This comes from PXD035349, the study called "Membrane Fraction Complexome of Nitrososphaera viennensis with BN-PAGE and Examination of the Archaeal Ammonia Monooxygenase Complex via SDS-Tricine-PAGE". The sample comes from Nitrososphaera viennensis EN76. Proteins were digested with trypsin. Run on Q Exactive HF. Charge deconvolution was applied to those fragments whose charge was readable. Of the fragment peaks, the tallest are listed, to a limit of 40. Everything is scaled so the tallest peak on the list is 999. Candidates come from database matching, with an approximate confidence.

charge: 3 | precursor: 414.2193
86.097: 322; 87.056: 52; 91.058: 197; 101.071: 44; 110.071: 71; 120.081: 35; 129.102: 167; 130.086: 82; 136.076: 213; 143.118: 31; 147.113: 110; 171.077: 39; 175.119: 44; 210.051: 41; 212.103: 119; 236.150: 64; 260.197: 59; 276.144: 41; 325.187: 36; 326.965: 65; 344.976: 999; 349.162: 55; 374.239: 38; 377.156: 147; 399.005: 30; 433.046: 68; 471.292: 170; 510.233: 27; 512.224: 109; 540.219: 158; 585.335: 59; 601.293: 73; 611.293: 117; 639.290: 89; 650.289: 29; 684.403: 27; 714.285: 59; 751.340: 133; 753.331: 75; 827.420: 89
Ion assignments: 86.097 imm L/I, 136.076 imm Y, 471.292 y4, 129.102 y1-H2O, 540.219 b5-NH3, 377.156 b4-NH3, 147.113 y1, 639.290 b6-NH3, 130.086 y1-NH3, 753.331 b7-NH3, 110.071 imm H, 236.150 y4++, 260.197 y2, 585.335 y5, 87.056 imm N, 101.071 a1, 374.239 y3, 325.187 int. PNI, 684.403 y6
Proposed peptides: {"QGAHYVNPNIK": "high, 99%"}
Modifications: none
Molecular formula: C55H85N17O16
Mass error: +0.0 ppm
Share of listed intensity explained: 45%
Backbone bonds with an ion: 6 of 10
Protein match: Putative ABC uptake transporter, substrate-binding protein/surface lipoprotein (NVIE_015900, A0A060HRL8)
Protein positions: 186-196
Taxon: Nitrososphaera viennensis
Precursor neutral mass: 1239.636 Da
Residues whose order the peaks leave open: Q1-Y5